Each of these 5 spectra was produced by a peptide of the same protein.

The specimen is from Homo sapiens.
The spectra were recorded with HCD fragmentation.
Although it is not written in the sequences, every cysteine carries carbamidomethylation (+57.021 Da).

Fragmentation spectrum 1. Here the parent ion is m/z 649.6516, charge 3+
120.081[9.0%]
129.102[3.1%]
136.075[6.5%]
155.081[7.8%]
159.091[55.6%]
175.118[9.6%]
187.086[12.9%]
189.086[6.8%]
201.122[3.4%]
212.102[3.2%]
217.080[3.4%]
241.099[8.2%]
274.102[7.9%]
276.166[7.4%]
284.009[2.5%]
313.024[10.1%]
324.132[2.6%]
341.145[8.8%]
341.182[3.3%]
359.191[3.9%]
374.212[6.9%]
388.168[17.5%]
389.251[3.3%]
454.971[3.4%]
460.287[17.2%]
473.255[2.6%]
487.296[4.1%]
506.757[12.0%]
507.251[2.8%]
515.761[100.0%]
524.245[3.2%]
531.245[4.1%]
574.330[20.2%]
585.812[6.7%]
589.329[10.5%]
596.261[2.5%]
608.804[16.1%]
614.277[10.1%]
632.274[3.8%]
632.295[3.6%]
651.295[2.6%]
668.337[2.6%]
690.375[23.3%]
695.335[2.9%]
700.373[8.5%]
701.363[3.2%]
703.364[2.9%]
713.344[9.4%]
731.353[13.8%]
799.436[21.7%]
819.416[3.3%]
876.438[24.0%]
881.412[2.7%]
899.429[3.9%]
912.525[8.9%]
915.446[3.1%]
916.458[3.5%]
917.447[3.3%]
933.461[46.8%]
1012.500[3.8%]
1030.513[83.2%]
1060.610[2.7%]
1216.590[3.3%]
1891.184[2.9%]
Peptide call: TDGLSSAVWPGGETEALTR
Conf.: secure, 99%
Fragment assignments:
120.081[9.0%] "none"
129.102[3.1%] "none"
136.075[6.5%] "none"
155.081[7.8%] "internal PG"
159.091[55.6%] "imm(W)"
175.118[9.6%] "y1"
187.086[12.9%] "none"
189.086[6.8%] "a2"
201.122[3.4%] "internal LS"
212.102[3.2%] "internal PGG"
217.080[3.4%] "b2"
241.099[8.2%] "none"
274.102[7.9%] "b3"
276.166[7.4%] "y2"
284.009[2.5%] "none"
313.024[10.1%] "none"
324.132[2.6%] "none"
341.145[8.8%] "internal PGGE"
341.182[3.3%] "none"
359.191[3.9%] "internal LSSA"
374.212[6.9%] "none"
388.168[17.5%] "none"
389.251[3.3%] "y3"
454.971[3.4%] "none"
460.287[17.2%] "y4"
473.255[2.6%] "none"
487.296[4.1%] "none"
506.757[12.0%] "y10-H2O++"
507.251[2.8%] "y10-NH3++"
515.761[100.0%] "y10++"
524.245[3.2%] "none"
531.245[4.1%] "none"
574.330[20.2%] "none"
585.812[6.7%] "none"
589.329[10.5%] "y5"
596.261[2.5%] "none"
608.804[16.1%] "y11++"
614.277[10.1%] "b7-H2O"
632.274[3.8%] "none"
632.295[3.6%] "b7"
651.295[2.6%] "none"
668.337[2.6%] "none"
690.375[23.3%] "y6"
695.335[2.9%] "none"
700.373[8.5%] "none"
701.363[3.2%] "none"
703.364[2.9%] "a8"
713.344[9.4%] "b8-H2O"
731.353[13.8%] "b8"
799.436[21.7%] "none"
819.416[3.3%] "y7"
876.438[24.0%] "y8"
881.412[2.7%] "none"
899.429[3.9%] "b9-H2O"
912.525[8.9%] "none"
915.446[3.1%] "y9-H2O"
916.458[3.5%] "y9-H2O isotope"
917.447[3.3%] "none"
933.461[46.8%] "y9"
1012.500[3.8%] "y10-H2O"
1030.513[83.2%] "y10"
1060.610[2.7%] "none"
1216.590[3.3%] "y11"
1891.184[2.9%] "none"

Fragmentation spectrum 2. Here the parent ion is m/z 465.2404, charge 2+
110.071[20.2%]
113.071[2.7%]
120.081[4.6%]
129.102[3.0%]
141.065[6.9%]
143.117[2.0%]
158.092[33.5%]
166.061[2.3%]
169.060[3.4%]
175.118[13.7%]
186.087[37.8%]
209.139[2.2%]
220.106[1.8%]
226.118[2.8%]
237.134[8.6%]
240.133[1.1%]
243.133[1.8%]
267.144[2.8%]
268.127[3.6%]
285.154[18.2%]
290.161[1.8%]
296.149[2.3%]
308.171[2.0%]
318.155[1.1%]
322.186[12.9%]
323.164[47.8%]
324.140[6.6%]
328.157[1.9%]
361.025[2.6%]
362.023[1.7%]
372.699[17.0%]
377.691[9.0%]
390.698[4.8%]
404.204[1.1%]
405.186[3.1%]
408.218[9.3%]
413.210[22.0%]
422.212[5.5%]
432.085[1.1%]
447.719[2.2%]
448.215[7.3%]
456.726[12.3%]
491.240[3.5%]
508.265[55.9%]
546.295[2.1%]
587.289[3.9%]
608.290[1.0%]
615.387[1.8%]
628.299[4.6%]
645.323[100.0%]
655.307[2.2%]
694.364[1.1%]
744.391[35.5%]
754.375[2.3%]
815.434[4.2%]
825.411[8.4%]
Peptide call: NAVHWFR
Conf.: secure, 99%
Fragment assignments:
110.071[20.2%] "imm(H)"
113.071[2.7%] "none"
120.081[4.6%] "imm(F)"
129.102[3.0%] "none"
141.065[6.9%] "none"
143.117[2.0%] "none"
158.092[33.5%] "a2"
166.061[2.3%] "none"
169.060[3.4%] "b2-NH3"
175.118[13.7%] "y1"
186.087[37.8%] "b2"
209.139[2.2%] "internal VH-CO"
220.106[1.8%] "none"
226.118[2.8%] "none"
237.134[8.6%] "internal VH"
240.133[1.1%] "none"
243.133[1.8%] "none"
267.144[2.8%] "b3-H2O"
268.127[3.6%] "b3-NH3"
285.154[18.2%] "b3"
290.161[1.8%] "none"
296.149[2.3%] "none"
308.171[2.0%] "internal AVH"
318.155[1.1%] "none"
322.186[12.9%] "y2"
323.164[47.8%] "y4++"
324.140[6.6%] "none"
328.157[1.9%] "none"
361.025[2.6%] "none"
362.023[1.7%] "none"
372.699[17.0%] "y5++"
377.691[9.0%] "none"
390.698[4.8%] "none"
404.204[1.1%] "b4-H2O"
405.186[3.1%] "b4-NH3"
408.218[9.3%] "y6++"
413.210[22.0%] "none"
422.212[5.5%] "b4"
432.085[1.1%] "none"
447.719[2.2%] "none"
448.215[7.3%] "none"
456.726[12.3%] "prec-NH3++"
491.240[3.5%] "y3-NH3"
508.265[55.9%] "y3"
546.295[2.1%] "none"
587.289[3.9%] "none"
608.290[1.0%] "b5"
615.387[1.8%] "none"
628.299[4.6%] "y4-NH3"
645.323[100.0%] "y4"
655.307[2.2%] "none"
694.364[1.1%] "none"
744.391[35.5%] "y5"
754.375[2.3%] "none"
815.434[4.2%] "y6"
825.411[8.4%] "none"

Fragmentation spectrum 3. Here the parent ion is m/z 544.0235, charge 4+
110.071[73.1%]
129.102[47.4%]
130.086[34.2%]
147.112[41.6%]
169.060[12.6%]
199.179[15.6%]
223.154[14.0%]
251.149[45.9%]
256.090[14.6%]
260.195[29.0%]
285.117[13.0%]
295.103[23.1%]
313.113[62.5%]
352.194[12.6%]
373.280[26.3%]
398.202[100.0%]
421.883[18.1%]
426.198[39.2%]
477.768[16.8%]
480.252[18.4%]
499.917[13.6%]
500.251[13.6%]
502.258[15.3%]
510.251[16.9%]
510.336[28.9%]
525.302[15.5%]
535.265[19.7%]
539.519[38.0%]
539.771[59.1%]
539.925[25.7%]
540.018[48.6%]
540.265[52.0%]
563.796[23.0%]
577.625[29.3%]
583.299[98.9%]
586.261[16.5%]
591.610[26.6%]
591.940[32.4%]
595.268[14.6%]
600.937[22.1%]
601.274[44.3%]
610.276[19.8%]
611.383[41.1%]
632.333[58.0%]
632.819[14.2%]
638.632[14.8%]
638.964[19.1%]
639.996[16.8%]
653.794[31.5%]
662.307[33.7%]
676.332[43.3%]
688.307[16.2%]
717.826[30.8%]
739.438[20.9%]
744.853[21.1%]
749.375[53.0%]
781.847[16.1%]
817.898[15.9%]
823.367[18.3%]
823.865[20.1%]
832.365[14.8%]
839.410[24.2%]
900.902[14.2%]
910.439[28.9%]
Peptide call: (-17.03)-QGSGILHYAHGDSQQTHLLK
Conf.: secure, 99%
Fragment assignments:
110.071[73.1%] "imm(H)"
129.102[47.4%] "y1-H2O"
130.086[34.2%] "y1-NH3"
147.112[41.6%] "y1"
169.060[12.6%] "b2"
199.179[15.6%] "none"
223.154[14.0%] "internal LH-CO"
251.149[45.9%] "internal LH"
256.090[14.6%] "b3"
260.195[29.0%] "y2"
285.117[13.0%] "a4"
295.103[23.1%] "b4-H2O"
313.113[62.5%] "b4"
352.194[12.6%] "internal THL"
373.280[26.3%] "y3"
398.202[100.0%] "a5"
421.883[18.1%] "y11+++"
426.198[39.2%] "b5"
477.768[16.8%] "y8++"
480.252[18.4%] "y17++++"
499.917[13.6%] "y13+++"
500.251[13.6%] "y13+++ isotope"
502.258[15.3%] "none"
510.251[16.9%] "none"
510.336[28.9%] "y4"
525.302[15.5%] "none"
535.265[19.7%] "none"
539.519[38.0%] "prec-H2O++++"
539.771[59.1%] "prec-NH3++++"
539.925[25.7%] "none"
540.018[48.6%] "prec-NH3++++ isotope"
540.265[52.0%] "prec-NH3++++ 2nd isotope"
563.796[23.0%] "y10++"
577.625[29.3%] "none"
583.299[98.9%] "y15+++"
586.261[16.5%] "none"
591.610[26.6%] "none"
591.940[32.4%] "none"
595.268[14.6%] "none"
600.937[22.1%] "b17+++"
601.274[44.3%] "b12-H2O++"
610.276[19.8%] "b12++"
611.383[41.1%] "y5"
632.333[58.0%] "y11++"
632.819[14.2%] "none"
638.632[14.8%] "b18+++"
638.964[19.1%] "b18+++ isotope"
639.996[16.8%] "y17+++"
653.794[31.5%] "b13++"
662.307[33.7%] "none"
676.332[43.3%] "b7"
688.307[16.2%] "none"
717.826[30.8%] "b14++"
739.438[20.9%] "y6"
744.853[21.1%] "none"
749.375[53.0%] "y13++"
781.847[16.1%] "b15++"
817.898[15.9%] "y14++"
823.367[18.3%] "b16-H2O++"
823.865[20.1%] "b16-NH3++"
832.365[14.8%] "b16++"
839.410[24.2%] "b8"
900.902[14.2%] "b17++"
910.439[28.9%] "b9"

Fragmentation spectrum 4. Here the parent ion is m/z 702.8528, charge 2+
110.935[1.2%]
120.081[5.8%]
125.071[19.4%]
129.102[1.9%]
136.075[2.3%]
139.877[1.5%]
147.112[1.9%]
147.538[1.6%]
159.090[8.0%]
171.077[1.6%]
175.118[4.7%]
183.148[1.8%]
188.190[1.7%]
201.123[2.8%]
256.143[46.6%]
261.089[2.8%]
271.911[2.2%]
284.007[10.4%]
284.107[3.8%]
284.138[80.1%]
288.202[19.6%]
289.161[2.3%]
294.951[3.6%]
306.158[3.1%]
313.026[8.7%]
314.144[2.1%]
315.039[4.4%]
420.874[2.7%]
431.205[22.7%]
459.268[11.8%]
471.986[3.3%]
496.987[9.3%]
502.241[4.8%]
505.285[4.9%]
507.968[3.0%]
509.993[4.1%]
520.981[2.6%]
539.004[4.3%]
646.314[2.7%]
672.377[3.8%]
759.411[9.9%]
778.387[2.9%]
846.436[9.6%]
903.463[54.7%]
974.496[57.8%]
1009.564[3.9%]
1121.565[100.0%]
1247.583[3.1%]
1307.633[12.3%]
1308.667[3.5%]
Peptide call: PWFAGSSNVGINR
Conf.: secure, 99%
Fragment assignments:
110.935[1.2%] "none"
120.081[5.8%] "imm(F)"
125.071[19.4%] "none"
129.102[1.9%] "none"
136.075[2.3%] "none"
139.877[1.5%] "none"
147.112[1.9%] "none"
147.538[1.6%] "none"
159.090[8.0%] "imm(W)"
171.077[1.6%] "none"
175.118[4.7%] "y1"
183.148[1.8%] "none"
188.190[1.7%] "none"
201.123[2.8%] "none"
256.143[46.6%] "a2"
261.089[2.8%] "none"
271.911[2.2%] "none"
284.007[10.4%] "none"
284.107[3.8%] "none"
284.138[80.1%] "b2"
288.202[19.6%] "none"
289.161[2.3%] "y2"
294.951[3.6%] "none"
306.158[3.1%] "none"
313.026[8.7%] "none"
314.144[2.1%] "none"
315.039[4.4%] "none"
420.874[2.7%] "none"
431.205[22.7%] "b3"
459.268[11.8%] "y4"
471.986[3.3%] "none"
496.987[9.3%] "none"
502.241[4.8%] "b4"
505.285[4.9%] "none"
507.968[3.0%] "none"
509.993[4.1%] "none"
520.981[2.6%] "none"
539.004[4.3%] "none"
646.314[2.7%] "none"
672.377[3.8%] "y6"
759.411[9.9%] "y7"
778.387[2.9%] "none"
846.436[9.6%] "y8"
903.463[54.7%] "y9"
974.496[57.8%] "y10"
1009.564[3.9%] "none"
1121.565[100.0%] "y11"
1247.583[3.1%] "none"
1307.633[12.3%] "y12"
1308.667[3.5%] "none"

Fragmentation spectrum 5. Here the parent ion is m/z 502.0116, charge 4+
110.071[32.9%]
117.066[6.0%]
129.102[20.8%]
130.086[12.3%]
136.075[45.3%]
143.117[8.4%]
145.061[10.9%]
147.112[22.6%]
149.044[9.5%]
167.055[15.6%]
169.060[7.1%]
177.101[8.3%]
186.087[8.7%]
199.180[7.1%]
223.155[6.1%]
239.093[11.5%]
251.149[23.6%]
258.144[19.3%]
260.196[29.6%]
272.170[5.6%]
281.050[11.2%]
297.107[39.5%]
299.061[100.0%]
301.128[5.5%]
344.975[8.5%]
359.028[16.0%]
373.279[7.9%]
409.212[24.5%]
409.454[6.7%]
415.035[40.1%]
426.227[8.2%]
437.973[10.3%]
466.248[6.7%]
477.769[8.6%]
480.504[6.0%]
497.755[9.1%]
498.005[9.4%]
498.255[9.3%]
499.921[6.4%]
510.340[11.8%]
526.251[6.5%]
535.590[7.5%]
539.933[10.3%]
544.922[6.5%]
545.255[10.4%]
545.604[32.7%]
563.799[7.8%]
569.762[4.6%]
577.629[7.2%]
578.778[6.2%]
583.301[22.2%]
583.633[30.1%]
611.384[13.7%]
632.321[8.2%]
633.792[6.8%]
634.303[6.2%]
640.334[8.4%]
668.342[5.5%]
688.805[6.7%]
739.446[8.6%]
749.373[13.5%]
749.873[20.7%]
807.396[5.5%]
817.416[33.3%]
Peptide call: SGILHYAHGDSQQTHLLK
Conf.: secure, 99%
Fragment assignments:
110.071[32.9%] "imm(H)"
117.066[6.0%] "a2"
129.102[20.8%] "y1-H2O"
130.086[12.3%] "y1-NH3"
136.075[45.3%] "imm(Y)"
143.117[8.4%] "none"
145.061[10.9%] "b2"
147.112[22.6%] "y1"
149.044[9.5%] "none"
167.055[15.6%] "none"
169.060[7.1%] "none"
177.101[8.3%] "none"
186.087[8.7%] "none"
199.180[7.1%] "none"
223.155[6.1%] "none"
239.093[11.5%] "none"
251.149[23.6%] "none"
258.144[19.3%] "b3"
260.196[29.6%] "y2"
272.170[5.6%] "none"
281.050[11.2%] "none"
297.107[39.5%] "none"
299.061[100.0%] "none"
301.128[5.5%] "none"
344.975[8.5%] "none"
359.028[16.0%] "none"
373.279[7.9%] "y3"
409.212[24.5%] "none"
409.454[6.7%] "none"
415.035[40.1%] "none"
426.227[8.2%] "none"
437.973[10.3%] "none"
466.248[6.7%] "none"
477.769[8.6%] "y8++"
480.504[6.0%] "none"
497.755[9.1%] "prec-NH3++++"
498.005[9.4%] "prec-NH3++++ isotope"
498.255[9.3%] "prec-NH3++++ 2nd isotope"
499.921[6.4%] "y13+++"
510.340[11.8%] "y4"
526.251[6.5%] "b10++"
535.590[7.5%] "none"
539.933[10.3%] "none"
544.922[6.5%] "b15+++"
545.255[10.4%] "b15+++ isotope"
545.604[32.7%] "y14+++"
563.799[7.8%] "y10++"
569.762[4.6%] "b11++"
577.629[7.2%] "none"
578.778[6.2%] "none"
583.301[22.2%] "y15+++"
583.633[30.1%] "y15+++ isotope"
611.384[13.7%] "y5"
632.321[8.2%] "y11++"
633.792[6.8%] "b12++"
634.303[6.2%] "none"
640.334[8.4%] "none"
668.342[5.5%] "none"
688.805[6.7%] "none"
739.446[8.6%] "y6"
749.373[13.5%] "y13++"
749.873[20.7%] "y13++ isotope"
807.396[5.5%] "none"
817.416[33.3%] "none"

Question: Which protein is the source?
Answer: Cryptochrome-1 (CRY1, Q16526).

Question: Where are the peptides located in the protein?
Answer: NAVHWFR (4-10), PWFAGSSNVGINR (39-51), TDGLSSAVWPGGETEALTR (202-220), QGSGILHYAHGDSQQTHLLK (532-551), SGILHYAHGDSQQTHLLK (534-551).

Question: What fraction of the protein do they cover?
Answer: Sequence coverage is 10% (59 of 586 residues).